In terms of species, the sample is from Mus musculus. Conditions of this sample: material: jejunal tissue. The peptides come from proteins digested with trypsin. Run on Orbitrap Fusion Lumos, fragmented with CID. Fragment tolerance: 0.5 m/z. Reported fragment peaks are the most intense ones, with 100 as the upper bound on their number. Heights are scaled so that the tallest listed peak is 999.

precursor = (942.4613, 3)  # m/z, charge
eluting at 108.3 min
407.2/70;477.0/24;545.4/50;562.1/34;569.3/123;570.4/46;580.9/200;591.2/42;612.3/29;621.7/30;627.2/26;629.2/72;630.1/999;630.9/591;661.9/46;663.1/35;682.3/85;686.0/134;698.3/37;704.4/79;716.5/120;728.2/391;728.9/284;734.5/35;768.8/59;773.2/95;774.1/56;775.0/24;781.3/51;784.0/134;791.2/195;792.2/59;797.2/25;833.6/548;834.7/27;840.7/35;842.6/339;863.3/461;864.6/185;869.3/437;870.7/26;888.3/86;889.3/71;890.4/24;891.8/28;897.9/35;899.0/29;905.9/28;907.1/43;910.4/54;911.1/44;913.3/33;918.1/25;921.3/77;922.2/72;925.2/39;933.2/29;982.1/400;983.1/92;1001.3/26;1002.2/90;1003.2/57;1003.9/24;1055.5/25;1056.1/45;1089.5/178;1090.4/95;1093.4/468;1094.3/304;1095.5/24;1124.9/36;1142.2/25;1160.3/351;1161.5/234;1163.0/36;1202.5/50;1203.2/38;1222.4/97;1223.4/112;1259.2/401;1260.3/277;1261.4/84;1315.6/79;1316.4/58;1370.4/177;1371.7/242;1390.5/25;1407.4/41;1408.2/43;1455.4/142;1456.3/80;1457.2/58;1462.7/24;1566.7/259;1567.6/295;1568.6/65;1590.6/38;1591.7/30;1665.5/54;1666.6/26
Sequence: (tmt)-VTGTQFPEAPLPVPC(cam)NPNDVSHGY
Estimated probability: 99%
Runners-up: none
Matched intensity: 57%
Bonds covered: 11 of 23
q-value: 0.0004
Protein: Bifunctional epoxide hydrolase 2 (Ephx2, P34914)
Location: 216-239
Taxon: Mus musculus
Precursor neutral mass: 2824.362 Da
What each peak is: y_5+ 562.1, b_9++ 580.9, y_11++ 630.1, b_11++ 686.0, b_5+ 716.5, y_13++ 728.2, y_7-H2O+ 773.2, b_13++ 784.0, y_7+ 791.2, y_7+ M+1 792.2, y_15++ 833.6, b_6+ 863.3, y_16++ 869.3, y_8+ 888.3, y_17++ 933.2, y_18++ 982.1, y_9+ 1002.2, y_9+ M+1 1003.2, y_19++ 1055.5, b_8+ 1089.5, b_8+ M+1 1090.4, b_9+ 1160.3, b_9+ M+1 1161.5, y_11+ 1259.2, y_11+ M+1 1260.3, b_11+ 1370.4, y_13+ 1455.4, y_13+ M+1 1456.3, b_13+ 1566.7, b_13+ M+1 1567.6, y_15+ 1665.5, y_15+ M+1 1666.6